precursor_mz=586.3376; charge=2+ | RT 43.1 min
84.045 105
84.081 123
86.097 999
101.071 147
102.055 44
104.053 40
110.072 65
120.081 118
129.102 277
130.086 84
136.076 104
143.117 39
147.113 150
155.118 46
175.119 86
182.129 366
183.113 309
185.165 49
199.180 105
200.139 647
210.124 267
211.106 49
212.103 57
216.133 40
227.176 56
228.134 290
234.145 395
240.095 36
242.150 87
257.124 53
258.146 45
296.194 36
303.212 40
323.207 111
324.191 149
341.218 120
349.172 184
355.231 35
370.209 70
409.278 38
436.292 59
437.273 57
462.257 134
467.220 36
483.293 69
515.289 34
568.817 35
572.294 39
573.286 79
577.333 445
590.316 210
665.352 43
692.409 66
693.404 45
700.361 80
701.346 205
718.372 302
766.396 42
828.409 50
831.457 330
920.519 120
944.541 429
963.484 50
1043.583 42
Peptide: QVLLQQIDSK, confident, 99%
Modified residues: none
Cleavages seen: 8 of 9
Protein match: Protein translocase subunit SecA (secA, A1B592)
Location: 759-768
Species: Paracoccus denitrificans
Neutral mass: 1170.661 Da
Marked peaks: imm(Q-NH3) at 84.045, imm(K-NH3) at 84.081, imm(L/I) at 86.097, a1 at 101.071, y1-H2O at 129.102, y1-NH3 at 130.086, y1 at 147.113, LL-CO internal at 199.180, a2 at 200.139, b2-H2O at 210.124, b2-NH3 at 211.106, y2-H2O at 216.133, LL internal at 227.176, b2 at 228.134, y2 at 234.145, LQ internal at 242.150, QQ internal at 257.124, b3-H2O at 323.207, b3-NH3 at 324.191, b3 at 341.218, y3 at 349.172, LLQ internal at 355.231, LQQ internal at 370.209, b4-H2O at 436.292, b4-NH3 at 437.273, y4 at 462.257, LLQQ internal at 483.293, y5-NH3 at 573.286, prec-H2O^2 at 577.333, y5 at 590.316, b6-H2O at 692.409, y6-H2O at 700.361, y6-NH3 at 701.346, y6 at 718.372, y7 at 831.457, b8-H2O at 920.519, y8 at 944.541

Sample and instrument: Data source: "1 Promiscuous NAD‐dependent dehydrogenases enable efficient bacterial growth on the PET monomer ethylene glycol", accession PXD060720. The sample material stems from Paracoccus denitrificans SD1. Sample conditions: material: cells. Proteins were subjected to digestion with trypsin. For these measurements the instrument was Orbitrap Exploris 480 and fragmentation was done by HCD.